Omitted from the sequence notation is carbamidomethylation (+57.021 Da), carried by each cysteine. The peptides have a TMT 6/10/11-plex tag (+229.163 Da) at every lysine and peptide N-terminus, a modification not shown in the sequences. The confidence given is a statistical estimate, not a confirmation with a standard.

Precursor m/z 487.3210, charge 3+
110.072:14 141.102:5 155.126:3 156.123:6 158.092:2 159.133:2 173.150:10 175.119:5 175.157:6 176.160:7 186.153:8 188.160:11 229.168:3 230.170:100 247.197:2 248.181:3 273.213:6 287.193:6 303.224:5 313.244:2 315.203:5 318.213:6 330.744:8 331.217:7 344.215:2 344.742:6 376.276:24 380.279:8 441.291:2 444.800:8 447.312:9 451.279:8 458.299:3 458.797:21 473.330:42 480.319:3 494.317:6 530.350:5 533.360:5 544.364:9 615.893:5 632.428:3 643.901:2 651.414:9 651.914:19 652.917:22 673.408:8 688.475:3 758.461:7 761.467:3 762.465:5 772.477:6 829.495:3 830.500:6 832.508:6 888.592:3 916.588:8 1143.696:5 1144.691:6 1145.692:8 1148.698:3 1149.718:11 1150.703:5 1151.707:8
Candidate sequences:
1. TKVEAPK [99%]
Monoisotopic mass: 1458.9378 Da; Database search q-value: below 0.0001; Protein match: Neurofilament medium polypeptide (Nefm, P08553); Position in protein: 438-444; Taxon: Mus musculus; Precursor neutral mass: 1458.941 Da
What each peak is: 376.276 -> y_1, 473.330 -> y_2, 544.364 -> y_3, 673.408 -> y_4, 772.477 -> y_5, 331.217 -> b_1, 688.475 -> b_2, 344.742 -> b_2^2+, 916.588 -> b_4, 458.797 -> b_4^2+, 494.317 -> b_5^2+, 303.224 -> a_1, 888.592 -> a_4, 230.170 -> cleaved tag

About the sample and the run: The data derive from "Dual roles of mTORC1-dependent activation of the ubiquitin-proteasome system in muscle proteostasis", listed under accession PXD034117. Origin (species): Mus musculus. Conditions of this sample: material: skeletal muscle. Digestion of the proteins employed trypsin. The measurements were made on Q Exactive HF.